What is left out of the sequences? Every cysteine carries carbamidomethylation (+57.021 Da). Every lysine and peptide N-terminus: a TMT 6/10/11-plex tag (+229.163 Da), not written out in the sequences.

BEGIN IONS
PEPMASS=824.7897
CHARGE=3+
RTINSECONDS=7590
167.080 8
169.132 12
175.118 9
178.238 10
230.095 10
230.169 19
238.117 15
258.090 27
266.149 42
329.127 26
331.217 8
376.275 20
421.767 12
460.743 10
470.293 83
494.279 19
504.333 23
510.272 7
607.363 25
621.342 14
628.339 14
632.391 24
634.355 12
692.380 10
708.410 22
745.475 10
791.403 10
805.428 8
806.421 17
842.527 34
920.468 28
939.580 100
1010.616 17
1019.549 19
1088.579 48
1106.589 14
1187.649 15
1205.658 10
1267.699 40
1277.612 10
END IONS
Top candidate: TYITDPVSVPCAPPLQQK
Estimated confidence: 0.99
Formula: C106[13C]8H184N24[15N]2O32S
Monoisotopic mass: 2471.3500 Da
Mass error: -1.1 ppm
Share of listed intensity explained: 80%
Source protein: LIM zinc-binding domain-containing protein (LPP, A0ABI8AAJ6)
Organism: Felis catus
Stretches of unproven order: D5-V7, P10-C11
Peak labels: 230.095 (int(PC-CO)), 230.169 (whole tag), 258.090 (int(PC)), 266.149 (int(APP)), 329.127 (int(PCA)), 331.217 (b1), 376.275 (y1), 421.767 (y5^2), 470.293 (y6^2), 494.279 (b2), 504.333 (y2), 607.363 (b3), 632.391 (y3), 634.355 (y9^2), 708.410 (b4), 745.475 (y4), 805.428 (b5-H2O), 842.527 (y5), 939.580 (y6), 1010.616 (y7), 1019.549 (b7), 1088.579 (b8-H2O), 1106.589 (b8), 1187.649 (b9-H2O), 1205.658 (b9), 1267.699 (y9)

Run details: The sample was taken from Felis catus. Proteolytic enzyme: trypsin. The measurements were made on Orbitrap Fusion Lumos.